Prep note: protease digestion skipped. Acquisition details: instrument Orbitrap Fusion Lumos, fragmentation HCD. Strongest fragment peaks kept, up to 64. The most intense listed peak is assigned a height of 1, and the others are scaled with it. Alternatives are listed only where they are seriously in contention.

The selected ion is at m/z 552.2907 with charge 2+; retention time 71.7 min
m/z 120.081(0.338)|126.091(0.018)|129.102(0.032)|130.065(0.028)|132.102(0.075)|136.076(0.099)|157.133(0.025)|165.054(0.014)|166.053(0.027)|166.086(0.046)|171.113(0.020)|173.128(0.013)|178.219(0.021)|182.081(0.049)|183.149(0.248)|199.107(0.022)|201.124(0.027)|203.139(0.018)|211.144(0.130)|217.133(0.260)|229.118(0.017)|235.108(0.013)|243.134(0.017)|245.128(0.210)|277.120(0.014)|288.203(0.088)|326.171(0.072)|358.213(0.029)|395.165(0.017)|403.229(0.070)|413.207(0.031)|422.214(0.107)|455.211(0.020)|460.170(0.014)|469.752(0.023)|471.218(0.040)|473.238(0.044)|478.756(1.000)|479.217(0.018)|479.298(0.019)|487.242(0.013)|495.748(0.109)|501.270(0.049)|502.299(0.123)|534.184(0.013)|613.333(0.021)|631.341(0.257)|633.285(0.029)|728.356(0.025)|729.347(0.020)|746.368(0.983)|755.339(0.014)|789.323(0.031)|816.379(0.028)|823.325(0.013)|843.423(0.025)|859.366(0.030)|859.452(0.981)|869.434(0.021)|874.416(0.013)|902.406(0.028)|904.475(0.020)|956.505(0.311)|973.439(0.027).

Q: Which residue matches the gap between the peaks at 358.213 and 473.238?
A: The residue mass of aspartate (D) is 115.027, which matches the gap of 115.025.

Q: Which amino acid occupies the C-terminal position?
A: Leucine or isoleucine (L/I)

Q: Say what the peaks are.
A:
132.102 y1 +L
288.203 y2 +R
403.229 y3 +D
502.299 y4 +V
631.341 y5 +E
746.368 y6 +D
859.452 y7 +L
956.505 y8 +P
478.756 y8++
245.128 b2 +FP
358.213 b3 +L
473.238 b4 +D
816.379 b7 +EVD
613.333 y5-H2O
728.356 y6-H2O
729.347 y6-NH3
469.752 y8-H2O++
217.133 a2
183.149 int. PL-CO
201.124 int. LD-CO
211.144 int. PL
229.118 int. LD
326.171 int. PLD
455.211 int. PLDE
120.081 imm. F

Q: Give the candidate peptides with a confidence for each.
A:
1) FPLDEVDRL (0.99)

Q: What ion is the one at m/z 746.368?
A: Peak at m/z 746.368, assigned y6: the last 6 residues (DEVDRL), charge 1+.

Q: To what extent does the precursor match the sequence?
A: From the calculated m/z, 552.2902, an error of +0.9 ppm follows.